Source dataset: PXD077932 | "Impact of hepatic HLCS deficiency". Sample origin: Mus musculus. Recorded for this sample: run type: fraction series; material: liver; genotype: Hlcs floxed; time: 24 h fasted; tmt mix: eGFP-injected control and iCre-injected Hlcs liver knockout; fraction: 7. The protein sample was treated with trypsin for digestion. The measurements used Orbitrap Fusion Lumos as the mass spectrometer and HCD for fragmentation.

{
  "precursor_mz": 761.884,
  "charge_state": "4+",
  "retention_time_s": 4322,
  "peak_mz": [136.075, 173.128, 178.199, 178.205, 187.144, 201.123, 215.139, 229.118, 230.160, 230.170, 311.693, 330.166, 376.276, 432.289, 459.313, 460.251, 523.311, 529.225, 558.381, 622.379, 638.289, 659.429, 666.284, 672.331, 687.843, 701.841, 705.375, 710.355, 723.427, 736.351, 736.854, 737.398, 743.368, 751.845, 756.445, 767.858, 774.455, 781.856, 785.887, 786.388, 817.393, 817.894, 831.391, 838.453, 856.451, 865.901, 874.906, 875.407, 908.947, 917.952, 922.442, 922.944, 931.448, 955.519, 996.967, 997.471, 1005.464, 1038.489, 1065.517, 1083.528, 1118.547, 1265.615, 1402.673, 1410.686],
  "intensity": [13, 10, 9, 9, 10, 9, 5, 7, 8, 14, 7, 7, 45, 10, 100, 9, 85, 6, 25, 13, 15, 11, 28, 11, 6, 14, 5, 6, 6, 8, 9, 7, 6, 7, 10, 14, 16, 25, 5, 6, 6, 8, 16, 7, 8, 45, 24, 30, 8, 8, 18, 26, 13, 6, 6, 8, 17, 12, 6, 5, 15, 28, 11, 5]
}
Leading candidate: LDGQDHPLEIFHC(cam)VSLMTLDTVM(ox)K(tmt)
Conf.: confident, 99%
Formula: C130[13C]4H215N32[15N]O41S3
Intensity explained: 77%
Cleavages seen: 17 of 23
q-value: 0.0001
Protein match: Cytochrome P450 4A14 (Cyp4a14, O35728)
Protein positions: 173-196
Observed mass: 3043.507 Da
Residues the ladder does not order: L1-D2, G3-D5, P7-E9, T18-L19
Peak annotations:
* 187.144 = internal TL-CO
* 201.123 = a2
* 215.139 = internal TL
* 229.118 = b2
* 230.170 = cleaved tag
* 311.693 = y3 2+
* 330.166 = internal TLD
* 376.276 = y1
* 459.313 = y2-CH4SO
* 523.311 = y2
* 529.225 = b5
* 558.381 = y3-CH4SO
* 622.379 = y3
* 638.289 = a6
* 659.429 = y4-CH4SO
* 666.284 = b6
* 701.841 = b12 2+
* 723.427 = y4
* 736.351 = b19 3+
* 737.398 = internal PLEIFH
* 774.455 = y5-CH4SO
* 781.856 = b13 2+
* 831.391 = b14 2+
* 838.453 = y5
* 865.901 = b15-H2O 2+
* 874.906 = b15 2+
* 875.407 = b15 2+ isotope
* 922.442 = b16-H2O 2+
* 922.944 = b16-H2O 2+ isotope
* 931.448 = b16 2+
* 996.967 = b17 2+
* 997.471 = b17 2+ isotope
* 1005.464 = b9
* 1038.489 = b18-H2O 2+
* 1118.547 = b10
* 1265.615 = b11
* 1402.673 = b12